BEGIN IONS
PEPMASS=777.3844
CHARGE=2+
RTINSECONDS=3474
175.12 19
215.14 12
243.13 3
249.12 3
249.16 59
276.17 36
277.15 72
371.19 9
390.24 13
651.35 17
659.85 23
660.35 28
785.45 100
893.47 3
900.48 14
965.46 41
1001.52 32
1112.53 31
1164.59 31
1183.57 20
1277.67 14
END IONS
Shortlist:
1. LEQAFGEQLFDTR (0.99)
Mods: none
Formula: C69H104N18O23
Precursor mass error: +1.3 ppm
Matched peaks:
y1: 175.12
y2: 276.17
y5: 651.35
y8: 965.46
y9: 1112.53
y10: 1183.57
b2: 243.13
b3: 371.19
a2: 215.14

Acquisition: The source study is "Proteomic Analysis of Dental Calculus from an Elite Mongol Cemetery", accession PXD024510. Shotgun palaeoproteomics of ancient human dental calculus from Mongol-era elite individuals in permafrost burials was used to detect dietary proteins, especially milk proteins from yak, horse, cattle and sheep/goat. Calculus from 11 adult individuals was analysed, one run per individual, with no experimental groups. Recorded for this sample: organism: Homo sapiens; material: dental calculus (archaeological); extract: SP3 protein extraction, trypsin digest. Protease used: trypsin.